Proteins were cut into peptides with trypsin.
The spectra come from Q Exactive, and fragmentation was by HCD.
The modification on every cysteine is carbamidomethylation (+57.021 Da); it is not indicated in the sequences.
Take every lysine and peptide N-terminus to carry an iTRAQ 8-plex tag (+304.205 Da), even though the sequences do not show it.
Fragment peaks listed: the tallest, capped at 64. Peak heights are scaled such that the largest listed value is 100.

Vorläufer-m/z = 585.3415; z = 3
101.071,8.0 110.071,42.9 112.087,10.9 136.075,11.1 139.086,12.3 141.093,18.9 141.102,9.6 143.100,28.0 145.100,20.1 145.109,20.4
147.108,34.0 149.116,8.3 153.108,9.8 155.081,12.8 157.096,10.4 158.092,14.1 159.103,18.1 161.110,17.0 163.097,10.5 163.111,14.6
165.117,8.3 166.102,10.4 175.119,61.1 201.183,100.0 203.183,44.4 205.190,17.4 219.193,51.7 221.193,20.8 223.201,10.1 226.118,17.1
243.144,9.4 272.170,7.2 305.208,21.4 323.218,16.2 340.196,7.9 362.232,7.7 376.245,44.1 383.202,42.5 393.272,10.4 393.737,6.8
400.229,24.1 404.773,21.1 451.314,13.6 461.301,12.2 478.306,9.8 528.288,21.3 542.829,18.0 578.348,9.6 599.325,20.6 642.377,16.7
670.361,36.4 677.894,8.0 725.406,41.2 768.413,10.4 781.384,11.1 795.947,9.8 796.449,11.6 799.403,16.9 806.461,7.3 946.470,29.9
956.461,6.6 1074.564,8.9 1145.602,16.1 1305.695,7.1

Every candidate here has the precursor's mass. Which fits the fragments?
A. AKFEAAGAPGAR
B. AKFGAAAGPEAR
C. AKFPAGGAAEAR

Answer A: AKFEAAGAPGAR. Looking at matched b and y ions, we get 14 for A, 6 for B and 6 for C.

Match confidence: 99%
Ions assigned: [(175.119, "y1"), (376.245, "b1"), (383.202, "y4-NH3"), (670.361, "y8"), (946.470, "y10"), (400.229, "y4"), (528.288, "y6"), (404.773, "b2^2"), (599.325, "y7"), (542.829, "b4^2"), (226.118, "int. GAP"), (799.403, "y9"), (642.377, "b7^2"), (158.092, "y1-NH3"), (781.384, "y9-H2O"), (112.087, "immonium R-NH3"), (478.306, "b3^2"), (578.348, "b5^2"), (677.894, "b8^2")]